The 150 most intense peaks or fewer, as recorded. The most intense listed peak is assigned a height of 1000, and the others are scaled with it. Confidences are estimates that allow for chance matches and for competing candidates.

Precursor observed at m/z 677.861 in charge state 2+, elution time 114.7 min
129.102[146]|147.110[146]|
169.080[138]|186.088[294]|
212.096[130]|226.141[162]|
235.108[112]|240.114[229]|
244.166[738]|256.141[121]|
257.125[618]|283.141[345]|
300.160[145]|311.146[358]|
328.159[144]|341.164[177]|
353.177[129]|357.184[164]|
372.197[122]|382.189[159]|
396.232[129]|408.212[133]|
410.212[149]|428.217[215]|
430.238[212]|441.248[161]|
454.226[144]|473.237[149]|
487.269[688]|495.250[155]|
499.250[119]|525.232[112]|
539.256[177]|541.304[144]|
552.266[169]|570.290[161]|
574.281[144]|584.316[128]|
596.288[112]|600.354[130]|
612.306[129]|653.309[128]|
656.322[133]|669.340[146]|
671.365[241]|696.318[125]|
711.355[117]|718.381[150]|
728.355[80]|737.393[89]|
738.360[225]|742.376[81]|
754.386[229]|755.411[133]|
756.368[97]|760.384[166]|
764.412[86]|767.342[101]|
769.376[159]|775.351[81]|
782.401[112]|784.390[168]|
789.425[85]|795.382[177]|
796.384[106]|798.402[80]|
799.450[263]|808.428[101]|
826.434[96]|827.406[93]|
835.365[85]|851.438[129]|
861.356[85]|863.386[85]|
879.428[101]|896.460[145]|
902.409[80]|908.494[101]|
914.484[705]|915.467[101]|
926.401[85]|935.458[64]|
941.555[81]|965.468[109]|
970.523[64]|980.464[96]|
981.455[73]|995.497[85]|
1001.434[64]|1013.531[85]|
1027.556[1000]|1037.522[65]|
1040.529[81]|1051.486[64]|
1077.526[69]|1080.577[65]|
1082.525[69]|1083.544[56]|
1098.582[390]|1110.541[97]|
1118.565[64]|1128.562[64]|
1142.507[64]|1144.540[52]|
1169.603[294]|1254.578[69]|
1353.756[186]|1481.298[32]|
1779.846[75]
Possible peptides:
1. ANAALDQAIGWPK, 99%
PTMs: none
Monoisotopic mass: 1353.7041 Da
Intensity explained: 38%
Bond coverage: 9 of 12
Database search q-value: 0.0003
Fragment assignments:
ion	m/z
y1-H2O	129.102
b2	186.088
y2	244.166
b3	257.125
b4	328.159
internal GWP	341.164
internal ALDQ	428.217
y3	430.238
b5	441.248
y4	487.269
b6-NH3	539.256
y5	600.354
prec-NH3^2+	669.340
y7	799.450
b9-NH3	851.438
y8-H2O	896.460
y8	914.484
y9	1027.556
y10-H2O	1080.577
y10	1098.582

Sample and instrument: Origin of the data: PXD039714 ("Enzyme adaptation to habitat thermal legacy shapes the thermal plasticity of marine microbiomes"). Recorded for this sample: organism: marine sediment microbial community; material: marine sediment proteome. The proteins underwent trypsin digestion. The mass spectrometer used for acquisition was TripleTOF 5600.